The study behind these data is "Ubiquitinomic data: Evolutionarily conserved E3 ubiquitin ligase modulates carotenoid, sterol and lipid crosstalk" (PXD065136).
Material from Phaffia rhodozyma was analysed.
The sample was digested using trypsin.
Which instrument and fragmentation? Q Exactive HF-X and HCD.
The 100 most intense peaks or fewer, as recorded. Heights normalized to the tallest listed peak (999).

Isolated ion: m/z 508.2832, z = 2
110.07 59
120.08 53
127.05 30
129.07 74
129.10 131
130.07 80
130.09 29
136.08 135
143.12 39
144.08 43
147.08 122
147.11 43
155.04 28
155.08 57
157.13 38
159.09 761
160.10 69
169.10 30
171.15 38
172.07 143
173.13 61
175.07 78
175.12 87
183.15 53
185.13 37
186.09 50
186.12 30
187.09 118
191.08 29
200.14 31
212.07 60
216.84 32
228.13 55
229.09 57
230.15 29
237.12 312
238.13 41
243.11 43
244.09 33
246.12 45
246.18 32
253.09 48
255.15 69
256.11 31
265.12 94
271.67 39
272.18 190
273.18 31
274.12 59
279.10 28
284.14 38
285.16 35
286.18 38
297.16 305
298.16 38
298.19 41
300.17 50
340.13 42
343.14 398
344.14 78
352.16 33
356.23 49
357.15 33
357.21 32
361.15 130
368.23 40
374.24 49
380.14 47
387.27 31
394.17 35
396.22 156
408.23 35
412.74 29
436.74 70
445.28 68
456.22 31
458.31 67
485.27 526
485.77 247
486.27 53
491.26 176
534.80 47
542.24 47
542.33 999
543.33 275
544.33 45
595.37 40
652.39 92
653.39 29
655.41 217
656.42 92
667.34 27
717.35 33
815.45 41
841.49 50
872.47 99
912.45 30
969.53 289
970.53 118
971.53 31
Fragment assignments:
y1-H2O	129.10
y1-NH3	130.09
a2	147.08
y1	147.11
imm W	159.09
imm W iso1	160.10
b2	175.07
y2	246.18
y5++	271.67
internal PAQ	297.16
internal PAQ iso1	298.16
b3-H2O	343.14
b3-H2O iso1	344.14
y3-H2O	356.23
y3-NH3	357.21
b3	361.15
y3	374.24
internal PAQV	396.22
y7-NH3++	412.74
y4	445.28
b4-H2O	456.22
y5	542.33
y5 iso1	543.33
y5 iso2	544.33
y6	655.41
y6 iso1	656.42
y7	841.49
Proposed peptide: SSWLPAQVK - 0.99
Mods: none
Formula: C47H74N12O13
Monoisotopic mass: 1014.5498 Da
Precursor error: +2.0 ppm
Intensity explained: 46%
Bond coverage: 7 of 8
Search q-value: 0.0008
Species: Phaffia rhodozyma
Observed mass: 1014.552 Da